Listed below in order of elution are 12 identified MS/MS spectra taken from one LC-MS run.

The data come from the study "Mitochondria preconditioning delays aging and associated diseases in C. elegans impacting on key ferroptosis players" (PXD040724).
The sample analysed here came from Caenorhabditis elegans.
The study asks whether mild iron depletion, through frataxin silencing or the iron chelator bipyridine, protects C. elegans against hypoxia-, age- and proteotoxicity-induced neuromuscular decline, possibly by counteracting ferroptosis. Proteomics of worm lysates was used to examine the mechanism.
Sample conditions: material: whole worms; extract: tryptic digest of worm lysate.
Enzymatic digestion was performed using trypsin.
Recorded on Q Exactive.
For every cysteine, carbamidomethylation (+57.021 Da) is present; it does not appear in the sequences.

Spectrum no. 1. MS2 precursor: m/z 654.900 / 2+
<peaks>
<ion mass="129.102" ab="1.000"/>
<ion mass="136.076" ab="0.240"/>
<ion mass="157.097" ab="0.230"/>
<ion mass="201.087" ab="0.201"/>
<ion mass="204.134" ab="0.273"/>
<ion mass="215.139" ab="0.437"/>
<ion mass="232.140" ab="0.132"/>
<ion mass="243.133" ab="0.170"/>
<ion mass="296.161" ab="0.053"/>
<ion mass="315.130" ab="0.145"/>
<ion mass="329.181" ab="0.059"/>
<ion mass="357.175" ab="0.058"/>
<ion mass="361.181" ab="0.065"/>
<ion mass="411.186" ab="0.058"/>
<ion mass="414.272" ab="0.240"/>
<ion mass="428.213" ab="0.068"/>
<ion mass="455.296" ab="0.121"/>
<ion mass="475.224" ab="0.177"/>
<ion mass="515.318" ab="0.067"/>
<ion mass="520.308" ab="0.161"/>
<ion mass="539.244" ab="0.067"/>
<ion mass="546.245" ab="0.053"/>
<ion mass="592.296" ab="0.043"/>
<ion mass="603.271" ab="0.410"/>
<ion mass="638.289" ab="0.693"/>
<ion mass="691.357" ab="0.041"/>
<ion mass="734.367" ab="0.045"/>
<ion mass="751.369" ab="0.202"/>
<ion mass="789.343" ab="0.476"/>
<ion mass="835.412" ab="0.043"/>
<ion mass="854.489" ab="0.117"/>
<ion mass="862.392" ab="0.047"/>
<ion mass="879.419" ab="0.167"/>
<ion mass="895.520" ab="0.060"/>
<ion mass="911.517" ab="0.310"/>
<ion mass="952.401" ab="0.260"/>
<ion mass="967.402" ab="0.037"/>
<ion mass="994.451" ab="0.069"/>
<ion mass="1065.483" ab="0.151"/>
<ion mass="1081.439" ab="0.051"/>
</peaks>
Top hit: VGLKGPLETPIGK
Assignment confidence: 0.99
Modifications: none
Formula: C60H105N15O17
Calculated monoisotopic mass: 1307.7813 Da
Precursor neutral mass: 1307.785 Da
Fragment matches:
  129.102 a2
  157.097 b2
  204.134 y2
  414.272 y4
  455.296 b5
  515.318 y5
  520.308 y10^2
  854.489 y8
  895.520 b9
  911.517 y9
Likely interfering peptide: ELADQIYNEGR, charge 2, m/z 654.31; its peaks: y2 232.140, b2 243.133, y3 361.181, y4 475.224, y5 638.289, y6 751.369, y8 994.451

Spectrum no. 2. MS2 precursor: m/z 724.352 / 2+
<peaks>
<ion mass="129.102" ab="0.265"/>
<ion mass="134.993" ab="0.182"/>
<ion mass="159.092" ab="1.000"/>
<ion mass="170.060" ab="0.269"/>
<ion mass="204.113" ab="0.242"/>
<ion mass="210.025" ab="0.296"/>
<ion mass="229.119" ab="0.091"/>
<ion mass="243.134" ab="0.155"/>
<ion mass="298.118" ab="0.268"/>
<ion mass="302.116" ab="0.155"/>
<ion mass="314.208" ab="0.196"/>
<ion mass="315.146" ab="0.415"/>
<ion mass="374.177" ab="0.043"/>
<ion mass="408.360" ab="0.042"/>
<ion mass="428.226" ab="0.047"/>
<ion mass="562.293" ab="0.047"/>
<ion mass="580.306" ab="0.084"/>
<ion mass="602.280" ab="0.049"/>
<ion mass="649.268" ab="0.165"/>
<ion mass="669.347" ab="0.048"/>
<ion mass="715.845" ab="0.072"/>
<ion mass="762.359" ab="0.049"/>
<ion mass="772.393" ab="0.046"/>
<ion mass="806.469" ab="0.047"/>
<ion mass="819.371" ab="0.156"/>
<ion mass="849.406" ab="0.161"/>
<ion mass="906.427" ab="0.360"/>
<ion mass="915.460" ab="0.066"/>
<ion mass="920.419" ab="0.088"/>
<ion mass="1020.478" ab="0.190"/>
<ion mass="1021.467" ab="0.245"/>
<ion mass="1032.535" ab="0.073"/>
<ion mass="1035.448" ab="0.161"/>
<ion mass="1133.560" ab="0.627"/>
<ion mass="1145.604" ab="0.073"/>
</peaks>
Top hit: WQLNGPGDEYIR
Assignment confidence: 0.90
Modifications: none
Formula: C65H94N18O20
Calculated monoisotopic mass: 1446.6892 Da
Precursor neutral mass: 1446.689 Da
Fragment matches:
  159.092 immonium W
  298.118 b2-NH3
  315.146 b2
  428.226 b3
  562.293 y4-H2O
  580.306 y4
  715.845 precursor-NH3^2
  849.406 y7
  906.427 y8
  1020.478 y9
  1133.560 y10
Likely interfering peptide: WDIDTGLAQCDR, charge 2, m/z 725.32; its peaks: y5 649.268, y7 819.371, y8 920.419, y9 1035.448

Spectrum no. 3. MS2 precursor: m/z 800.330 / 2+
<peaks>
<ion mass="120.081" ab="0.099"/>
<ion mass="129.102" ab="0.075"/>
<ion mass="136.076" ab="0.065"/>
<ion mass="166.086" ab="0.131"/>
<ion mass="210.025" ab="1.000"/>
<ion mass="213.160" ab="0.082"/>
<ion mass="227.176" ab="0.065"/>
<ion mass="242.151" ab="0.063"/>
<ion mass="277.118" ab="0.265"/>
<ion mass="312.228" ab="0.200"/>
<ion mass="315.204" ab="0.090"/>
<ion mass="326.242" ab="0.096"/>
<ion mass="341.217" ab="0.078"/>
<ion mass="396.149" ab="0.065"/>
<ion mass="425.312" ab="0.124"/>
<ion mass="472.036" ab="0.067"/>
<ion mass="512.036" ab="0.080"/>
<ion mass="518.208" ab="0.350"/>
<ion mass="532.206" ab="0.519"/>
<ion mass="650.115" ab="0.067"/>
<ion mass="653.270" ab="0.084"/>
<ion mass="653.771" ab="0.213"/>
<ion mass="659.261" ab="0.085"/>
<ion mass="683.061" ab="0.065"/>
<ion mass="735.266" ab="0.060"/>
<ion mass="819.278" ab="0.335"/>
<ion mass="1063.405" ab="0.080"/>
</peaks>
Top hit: DGDHPHCPFLEEF
Assignment confidence: 0.90
Modifications: only the fixed ones
Formula: C71H94N18O23S
Calculated monoisotopic mass: 1598.6460 Da
Precursor neutral mass: 1598.645 Da
Fragment matches:
  120.081 immonium F
  166.086 y1
  277.118 y2-H2O
  532.206 b9^2
  653.270 b11^2
  659.261 b6
  819.278 b7
  1063.405 b9

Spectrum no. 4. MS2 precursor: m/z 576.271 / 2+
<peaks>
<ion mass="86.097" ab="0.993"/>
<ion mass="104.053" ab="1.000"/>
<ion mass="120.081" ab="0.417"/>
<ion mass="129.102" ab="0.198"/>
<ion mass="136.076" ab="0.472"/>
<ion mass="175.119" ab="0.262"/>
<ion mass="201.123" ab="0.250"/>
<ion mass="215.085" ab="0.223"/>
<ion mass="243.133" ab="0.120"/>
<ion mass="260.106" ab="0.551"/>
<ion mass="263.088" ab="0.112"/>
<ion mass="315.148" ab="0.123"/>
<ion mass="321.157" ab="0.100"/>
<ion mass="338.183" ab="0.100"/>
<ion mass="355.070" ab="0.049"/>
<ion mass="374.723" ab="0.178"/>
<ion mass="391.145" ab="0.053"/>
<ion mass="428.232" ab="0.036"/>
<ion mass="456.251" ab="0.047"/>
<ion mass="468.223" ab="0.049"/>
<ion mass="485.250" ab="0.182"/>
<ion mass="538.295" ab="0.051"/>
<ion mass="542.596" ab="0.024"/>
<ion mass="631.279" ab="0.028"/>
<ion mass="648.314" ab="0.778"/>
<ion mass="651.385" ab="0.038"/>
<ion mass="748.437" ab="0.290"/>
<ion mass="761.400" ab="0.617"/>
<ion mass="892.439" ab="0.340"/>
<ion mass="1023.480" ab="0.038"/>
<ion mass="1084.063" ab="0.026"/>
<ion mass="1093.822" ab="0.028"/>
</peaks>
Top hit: GAMMIYFYR
Assignment confidence: 0.99
Modifications: none
Formula: C54H78N12O12S2
Calculated monoisotopic mass: 1150.5304 Da
Precursor neutral mass: 1150.527 Da
Fragment matches:
  86.097 immonium L/I
  104.053 immonium M
  120.081 immonium F
  136.076 immonium Y
  175.119 y1
  260.106 b3
  263.088 internal MM
  321.157 y2-NH3
  338.183 y2
  391.145 b4
  468.223 y3-NH3
  485.250 y3
  648.314 y4
  761.400 y5
  892.439 y6
  1023.480 y7

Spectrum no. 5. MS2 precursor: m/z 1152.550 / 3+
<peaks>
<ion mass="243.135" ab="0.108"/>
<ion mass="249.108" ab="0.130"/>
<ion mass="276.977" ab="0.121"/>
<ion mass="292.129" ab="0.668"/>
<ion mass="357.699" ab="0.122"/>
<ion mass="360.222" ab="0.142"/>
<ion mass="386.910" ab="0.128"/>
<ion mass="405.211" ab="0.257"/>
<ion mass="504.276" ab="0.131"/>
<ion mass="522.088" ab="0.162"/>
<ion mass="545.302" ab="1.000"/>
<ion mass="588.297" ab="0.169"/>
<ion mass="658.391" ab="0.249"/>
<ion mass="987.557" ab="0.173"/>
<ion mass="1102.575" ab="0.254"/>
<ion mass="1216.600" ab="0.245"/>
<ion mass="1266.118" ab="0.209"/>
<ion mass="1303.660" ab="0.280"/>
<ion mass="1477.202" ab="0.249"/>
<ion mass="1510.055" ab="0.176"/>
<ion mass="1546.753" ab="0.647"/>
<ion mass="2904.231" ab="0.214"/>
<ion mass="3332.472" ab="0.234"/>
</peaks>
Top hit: GYALVEYETQKEANEAIDQSNDTDLLGQNVK
Assignment confidence: 0.90
Modifications: none
Formula: C147H231N39O57
Calculated monoisotopic mass: 3454.6376 Da
Precursor neutral mass: 3454.628 Da
Fragment matches:
  292.129 b3
  360.222 y3
  405.211 b4
  504.276 b5
  545.302 y5
  658.391 y6
  987.557 y9
  1102.575 y10
  1216.600 y11
  1266.118 y23^2
  1303.660 y12
  1546.753 y14

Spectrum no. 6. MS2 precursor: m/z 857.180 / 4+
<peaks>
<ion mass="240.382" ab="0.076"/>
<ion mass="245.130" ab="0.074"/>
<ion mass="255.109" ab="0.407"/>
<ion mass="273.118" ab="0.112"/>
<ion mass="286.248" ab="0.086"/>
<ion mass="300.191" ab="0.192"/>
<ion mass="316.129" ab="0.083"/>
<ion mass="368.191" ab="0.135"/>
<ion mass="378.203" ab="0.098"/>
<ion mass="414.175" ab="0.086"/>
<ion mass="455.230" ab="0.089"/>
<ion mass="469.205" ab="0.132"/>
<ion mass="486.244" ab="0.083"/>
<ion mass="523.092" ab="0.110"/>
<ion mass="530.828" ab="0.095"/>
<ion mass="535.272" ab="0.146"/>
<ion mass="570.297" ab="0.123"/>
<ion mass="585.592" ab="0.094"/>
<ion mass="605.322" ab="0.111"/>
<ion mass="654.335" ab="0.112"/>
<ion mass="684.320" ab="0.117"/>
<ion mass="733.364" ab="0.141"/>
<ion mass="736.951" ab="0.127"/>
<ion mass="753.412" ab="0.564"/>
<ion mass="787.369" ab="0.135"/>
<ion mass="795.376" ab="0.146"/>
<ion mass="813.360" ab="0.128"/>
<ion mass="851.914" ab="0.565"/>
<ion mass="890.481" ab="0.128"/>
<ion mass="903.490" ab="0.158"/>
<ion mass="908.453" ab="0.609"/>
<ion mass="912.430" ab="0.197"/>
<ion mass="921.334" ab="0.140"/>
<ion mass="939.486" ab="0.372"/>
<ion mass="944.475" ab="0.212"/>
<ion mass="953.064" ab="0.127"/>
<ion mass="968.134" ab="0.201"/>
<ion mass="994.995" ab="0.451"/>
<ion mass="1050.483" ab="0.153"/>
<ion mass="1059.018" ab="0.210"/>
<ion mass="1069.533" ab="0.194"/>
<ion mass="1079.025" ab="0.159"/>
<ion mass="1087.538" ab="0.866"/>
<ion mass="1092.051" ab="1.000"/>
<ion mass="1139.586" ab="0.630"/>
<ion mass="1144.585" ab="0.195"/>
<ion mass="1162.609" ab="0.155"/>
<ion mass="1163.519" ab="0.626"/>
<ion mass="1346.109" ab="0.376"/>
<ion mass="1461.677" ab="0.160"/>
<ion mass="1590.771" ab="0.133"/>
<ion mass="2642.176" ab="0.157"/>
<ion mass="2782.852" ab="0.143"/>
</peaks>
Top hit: KLDEPAVWEALGETALLQGNHQIVEMSYQR
Assignment confidence: 0.90
Modifications: none
Formula: C151H237N41O48S
Calculated monoisotopic mass: 3424.7085 Da
Precursor neutral mass: 3424.691 Da
Fragment matches:
  316.129 internal WE
  535.272 y4-H2O
  570.297 b10^2
  654.335 b6
  684.320 y5
  753.412 b7
  795.376 y13^2
  813.360 y6
  851.914 y14^2
  908.453 y15^2
  912.430 y7
  939.486 b8
  1059.018 y18^2
  1079.025 y19-NH3^2
  1087.538 y19^2
  1139.586 b10
  1461.677 y12

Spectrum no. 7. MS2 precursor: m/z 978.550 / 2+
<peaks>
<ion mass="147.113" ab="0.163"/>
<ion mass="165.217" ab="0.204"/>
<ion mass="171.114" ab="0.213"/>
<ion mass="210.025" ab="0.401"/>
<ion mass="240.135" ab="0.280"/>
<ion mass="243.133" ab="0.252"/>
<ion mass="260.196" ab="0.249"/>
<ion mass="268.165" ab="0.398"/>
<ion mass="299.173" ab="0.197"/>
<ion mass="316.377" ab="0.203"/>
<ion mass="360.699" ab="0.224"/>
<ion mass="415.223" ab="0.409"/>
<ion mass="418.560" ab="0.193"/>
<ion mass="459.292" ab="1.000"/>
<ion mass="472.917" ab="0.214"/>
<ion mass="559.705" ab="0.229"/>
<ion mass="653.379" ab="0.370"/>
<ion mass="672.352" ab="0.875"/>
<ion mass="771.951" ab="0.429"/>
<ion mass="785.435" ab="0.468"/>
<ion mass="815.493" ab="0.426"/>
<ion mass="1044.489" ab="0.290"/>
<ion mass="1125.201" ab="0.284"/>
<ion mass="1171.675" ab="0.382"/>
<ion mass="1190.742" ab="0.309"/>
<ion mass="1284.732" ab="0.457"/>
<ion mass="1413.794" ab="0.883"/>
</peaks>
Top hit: ATLEKEIENITAAIAQLK
Assignment confidence: 0.90
Modifications: none
Formula: C86H150N22O29
Calculated monoisotopic mass: 1955.0939 Da
Precursor neutral mass: 1955.085 Da
Fragment matches:
  147.113 y1
  243.133 internal LE
  260.196 y2
  268.165 b3-H2O
  415.223 b4
  459.292 y4
  672.352 b6
  785.435 b7
  815.493 y8
  1171.675 y11
  1284.732 y12
  1413.794 y13

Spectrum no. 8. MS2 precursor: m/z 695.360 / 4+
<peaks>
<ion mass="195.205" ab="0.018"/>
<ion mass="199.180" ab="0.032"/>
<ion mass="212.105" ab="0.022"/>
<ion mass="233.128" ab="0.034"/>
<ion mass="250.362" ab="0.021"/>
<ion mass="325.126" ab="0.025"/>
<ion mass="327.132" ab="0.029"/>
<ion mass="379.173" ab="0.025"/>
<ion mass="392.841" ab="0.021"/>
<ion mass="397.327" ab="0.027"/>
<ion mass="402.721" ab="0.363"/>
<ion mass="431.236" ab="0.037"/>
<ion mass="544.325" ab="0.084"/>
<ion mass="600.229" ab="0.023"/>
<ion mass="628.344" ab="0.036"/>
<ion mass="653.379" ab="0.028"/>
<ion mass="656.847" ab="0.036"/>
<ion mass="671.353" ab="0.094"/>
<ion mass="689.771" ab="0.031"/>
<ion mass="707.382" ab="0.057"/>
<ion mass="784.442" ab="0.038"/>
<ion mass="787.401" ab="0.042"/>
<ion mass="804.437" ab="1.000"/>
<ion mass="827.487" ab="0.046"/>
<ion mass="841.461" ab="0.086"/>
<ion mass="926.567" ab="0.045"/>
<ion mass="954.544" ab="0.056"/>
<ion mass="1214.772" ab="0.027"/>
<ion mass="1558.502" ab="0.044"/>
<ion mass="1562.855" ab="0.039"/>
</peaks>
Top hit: IGIGAQMLGLAQGCFDQTIPYLQQR
Assignment confidence: 0.90
Modifications: only the fixed ones
Formula: C122H196N34O36S2
Calculated monoisotopic mass: 2777.3993 Da
Precursor neutral mass: 2777.411 Da
Fragment matches:
  402.721 y6^2
  431.236 y3
  544.325 y4
  671.353 b7
  707.382 y5
  784.442 b8
  804.437 y6
  841.461 b9
  954.544 b10

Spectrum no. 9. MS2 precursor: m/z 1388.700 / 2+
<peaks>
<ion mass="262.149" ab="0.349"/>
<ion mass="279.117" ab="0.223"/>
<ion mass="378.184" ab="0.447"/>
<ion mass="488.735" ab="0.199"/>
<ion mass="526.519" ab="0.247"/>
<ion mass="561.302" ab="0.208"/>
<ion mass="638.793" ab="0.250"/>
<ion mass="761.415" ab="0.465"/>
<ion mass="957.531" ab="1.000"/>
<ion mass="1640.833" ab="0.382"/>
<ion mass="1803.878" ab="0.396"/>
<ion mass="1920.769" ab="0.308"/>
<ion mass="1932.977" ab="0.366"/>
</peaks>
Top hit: MFVITGPVGAYYSTGFQPVSLLADSR
Assignment confidence: 0.90
Modifications: none
Formula: C128H194N30O37S
Calculated monoisotopic mass: 2775.3942 Da
Precursor neutral mass: 2775.385 Da
Fragment matches:
  262.149 y2
  279.117 b2
  378.184 b3
  561.302 y5
  761.415 y7
  957.531 y9
  1640.833 y15
  1803.878 y16

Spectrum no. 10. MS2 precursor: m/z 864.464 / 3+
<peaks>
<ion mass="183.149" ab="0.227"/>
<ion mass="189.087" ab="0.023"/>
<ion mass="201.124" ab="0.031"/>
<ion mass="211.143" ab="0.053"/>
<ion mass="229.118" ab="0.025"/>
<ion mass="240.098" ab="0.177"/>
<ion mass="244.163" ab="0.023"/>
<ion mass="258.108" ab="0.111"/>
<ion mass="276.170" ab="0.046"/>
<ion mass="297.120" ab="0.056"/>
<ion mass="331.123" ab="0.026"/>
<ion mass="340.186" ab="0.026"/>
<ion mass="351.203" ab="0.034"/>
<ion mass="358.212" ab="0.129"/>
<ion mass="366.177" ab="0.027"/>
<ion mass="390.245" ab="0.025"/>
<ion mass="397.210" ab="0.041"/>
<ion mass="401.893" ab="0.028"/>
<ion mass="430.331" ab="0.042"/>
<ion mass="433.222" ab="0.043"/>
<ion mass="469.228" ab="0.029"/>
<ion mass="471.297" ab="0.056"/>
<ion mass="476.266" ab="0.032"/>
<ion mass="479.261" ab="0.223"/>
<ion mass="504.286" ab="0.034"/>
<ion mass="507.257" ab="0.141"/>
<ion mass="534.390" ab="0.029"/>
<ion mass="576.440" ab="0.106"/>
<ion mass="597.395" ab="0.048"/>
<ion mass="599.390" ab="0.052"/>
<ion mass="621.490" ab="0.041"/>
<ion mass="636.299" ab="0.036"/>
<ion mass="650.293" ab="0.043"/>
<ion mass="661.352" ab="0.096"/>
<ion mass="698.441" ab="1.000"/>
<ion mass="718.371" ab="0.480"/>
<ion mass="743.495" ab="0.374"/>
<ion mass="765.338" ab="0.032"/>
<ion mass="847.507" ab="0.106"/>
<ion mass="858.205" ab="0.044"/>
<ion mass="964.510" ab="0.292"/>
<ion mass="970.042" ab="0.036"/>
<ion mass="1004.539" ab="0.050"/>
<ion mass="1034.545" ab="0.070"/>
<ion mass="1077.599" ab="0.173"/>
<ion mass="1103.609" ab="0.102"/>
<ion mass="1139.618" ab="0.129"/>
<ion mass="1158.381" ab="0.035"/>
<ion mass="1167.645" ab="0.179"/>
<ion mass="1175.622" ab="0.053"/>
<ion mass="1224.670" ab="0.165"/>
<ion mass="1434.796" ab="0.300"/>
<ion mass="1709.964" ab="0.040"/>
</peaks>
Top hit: EQGPIEEVFKPIFLVFGANSELK
Assignment confidence: 0.90
Modifications: none
Formula: C122H187N27O35
Calculated monoisotopic mass: 2590.3683 Da
Precursor neutral mass: 2590.370 Da
Fragment matches:
  183.149 internal PI-CO
  201.124 internal EV-CO
  211.143 internal PI
  229.118 internal EV
  240.098 b2-H2O
  258.108 b2
  276.170 internal FK
  297.120 b3-H2O
  331.123 internal NSE
  340.186 internal PIE
  358.212 internal PIF
  397.210 internal GPIE
  433.222 y8^2
  469.228 internal PIEE
  471.297 internal PIFL
  476.266 y4
  507.257 b5-H2O
  636.299 b6-H2O
  661.352 y6
  718.371 y7
  765.338 b7-H2O
  964.510 y9
  1077.599 y10
  1167.645 y21^2
  1224.670 y11
  1434.796 y13
  1709.964 y15

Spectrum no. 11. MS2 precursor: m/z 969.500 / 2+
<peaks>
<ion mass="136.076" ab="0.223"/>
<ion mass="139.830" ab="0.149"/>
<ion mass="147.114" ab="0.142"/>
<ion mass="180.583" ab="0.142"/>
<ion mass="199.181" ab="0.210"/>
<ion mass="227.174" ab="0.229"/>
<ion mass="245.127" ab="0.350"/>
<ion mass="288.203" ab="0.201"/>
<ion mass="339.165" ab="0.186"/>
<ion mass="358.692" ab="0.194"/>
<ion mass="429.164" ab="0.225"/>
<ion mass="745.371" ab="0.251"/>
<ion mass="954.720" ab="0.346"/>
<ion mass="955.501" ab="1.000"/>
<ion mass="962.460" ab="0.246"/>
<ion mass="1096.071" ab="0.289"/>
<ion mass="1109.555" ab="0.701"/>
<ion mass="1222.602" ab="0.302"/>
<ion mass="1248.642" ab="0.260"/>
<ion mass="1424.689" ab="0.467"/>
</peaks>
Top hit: LLSSLSDIFNFYSYLR
Assignment confidence: 0.90
Modifications: none
Formula: C92H136N20O26
Calculated monoisotopic mass: 1936.9935 Da
Precursor neutral mass: 1936.985 Da
Fragment matches:
  136.076 immonium Y
  199.181 a2
  227.174 b2
  288.203 y2
  962.460 y7
  1109.555 y8
  1222.602 y9
  1424.689 y11

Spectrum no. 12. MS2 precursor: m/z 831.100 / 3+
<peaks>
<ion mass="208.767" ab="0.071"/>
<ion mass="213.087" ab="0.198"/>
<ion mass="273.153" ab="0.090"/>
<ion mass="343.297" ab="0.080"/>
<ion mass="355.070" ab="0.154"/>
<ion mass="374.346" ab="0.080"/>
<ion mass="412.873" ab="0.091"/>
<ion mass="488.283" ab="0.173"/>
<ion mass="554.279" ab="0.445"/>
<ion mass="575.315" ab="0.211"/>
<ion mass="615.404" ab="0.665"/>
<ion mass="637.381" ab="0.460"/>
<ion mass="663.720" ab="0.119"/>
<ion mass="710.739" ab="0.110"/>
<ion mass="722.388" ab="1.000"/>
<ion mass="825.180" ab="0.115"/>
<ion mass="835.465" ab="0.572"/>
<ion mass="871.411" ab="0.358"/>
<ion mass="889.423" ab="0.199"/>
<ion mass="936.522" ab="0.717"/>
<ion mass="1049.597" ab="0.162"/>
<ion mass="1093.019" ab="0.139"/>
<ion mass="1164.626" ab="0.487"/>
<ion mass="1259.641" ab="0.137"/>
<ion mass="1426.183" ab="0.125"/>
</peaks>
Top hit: IQGMGTGMIPDILDLTLFSEALR
Assignment confidence: 0.90
Modifications: none
Formula: C110H183N27O34S2
Calculated monoisotopic mass: 2490.2862 Da
Precursor neutral mass: 2490.278 Da
Fragment matches:
  213.087 internal PD
  488.283 y4
  554.279 internal PDILD
  575.315 y5
  722.388 y6
  835.465 y7
  871.411 b9-H2O
  889.423 b9
  936.522 y8
  1049.597 y9
  1164.626 y10